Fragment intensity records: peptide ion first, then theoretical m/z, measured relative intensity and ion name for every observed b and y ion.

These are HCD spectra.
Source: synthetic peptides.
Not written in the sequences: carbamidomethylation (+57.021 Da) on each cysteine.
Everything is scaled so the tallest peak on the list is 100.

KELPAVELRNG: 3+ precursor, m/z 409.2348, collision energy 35
190.082	3	y2
230.137	1	y4++
234.644	1	b4++
258.145	5	b2
344.193	2	y6++
346.183	18	y3
371.229	50	b3
428.238	2	y8++
459.267	68	y4
468.282	10	b4
539.319	69	b5
588.310	100	y5
638.387	11	b6
687.378	17	y6
758.416	4	y7
767.430	2	b7

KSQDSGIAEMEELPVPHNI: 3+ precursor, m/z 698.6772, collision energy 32
132.102	2	y1
216.134	1	b2
246.145	3	y2
338.692	16	y6++
344.193	1	b3
358.682	1	b7++
383.204	13	y3
394.201	4	b8++
395.235	2	y7++
458.722	7	b9++
459.220	7	b4
480.257	100	y4
524.242	3	b10++
546.252	3	b5
579.325	4	y5
588.764	3	b11++
603.273	5	b6
676.378	48	y6
716.357	17	b7
787.394	13	b8
789.462	6	y7
916.437	28	b9
1047.478	9	b10
1176.520	5	b11
1305.563	7	b12
1418.647	1	b13

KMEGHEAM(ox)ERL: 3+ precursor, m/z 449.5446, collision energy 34
132.102	4	y1
260.143	5	b2
288.203	16	y2
292.136	29	b5++
356.658	18	b6++
392.176	9	b7++
417.246	16	y3
451.213	22	y7++
479.724	35	y8++
544.245	36	y9++
564.281	23	y4
583.266	25	b5
609.766	100	y10++
635.318	51	y5
764.361	41	y6
958.441	7	y8

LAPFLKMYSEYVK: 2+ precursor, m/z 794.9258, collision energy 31
147.113	23	y1
185.128	8	b2
246.181	10	y2
282.181	5	b3
409.245	8	y3
429.250	6	b4
538.287	2	y4
542.334	5	b5
625.319	8	y5
654.339	7	y10++
702.865	100	y11++
738.384	15	y12++
788.383	16	y6
801.469	2	b7
919.423	29	y7
1047.518	30	y8
1160.602	21	y9
1180.607	2	b10
1307.670	7	y10
1404.723	8	y11

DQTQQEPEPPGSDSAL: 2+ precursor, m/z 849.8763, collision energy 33
132.102	5	y1
203.139	4	y2
244.093	26	b2
290.171	1	y3
345.140	7	b3
473.199	6	b4
601.258	8	b5
646.304	14	y7
730.300	13	b6
743.357	100	y8
956.396	3	b8
969.452	5	y10

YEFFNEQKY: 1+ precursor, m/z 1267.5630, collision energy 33
182.081	1	y1
293.113	100	b2
310.176	33	y2
438.235	14	y3
440.182	69	b3
567.277	15	y4
587.250	10	b4
681.320	29	y5
701.293	12	b5
828.389	17	y6
830.336	37	b6
958.394	10	b7
975.457	23	y7
1086.489	5	b8
1104.500	7	y8

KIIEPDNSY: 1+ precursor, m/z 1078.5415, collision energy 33
242.186	3	b2
269.113	3	y2
355.270	7	b3
383.156	5	y3
484.313	29	b4
498.183	3	y4
581.366	2	b5
595.236	100	y5
696.393	9	b6
724.278	10	y6
810.436	5	b7
837.362	3	y7
897.468	7	b8

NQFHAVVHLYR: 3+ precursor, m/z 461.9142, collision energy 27
175.119	25	y1
243.109	15	b2
294.666	30	y4++
338.182	11	y2
429.253	14	y7++
451.266	42	y3
497.783	100	y8++
571.317	83	y9++
588.325	52	y4
687.394	15	y5
697.342	9	b6
786.462	11	y6
796.410	10	b7
857.499	33	y7

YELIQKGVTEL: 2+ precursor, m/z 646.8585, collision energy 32
132.102	12	y1
261.145	3	y2
293.113	100	b2
362.192	5	y3
406.197	32	b3
519.281	5	b4
646.377	27	y6
774.436	19	y7
775.435	6	b6
832.456	7	b7
887.520	19	y8
931.525	8	b8
1000.604	25	y9
1032.572	4	b9
1129.646	4	y10
1161.615	3	b10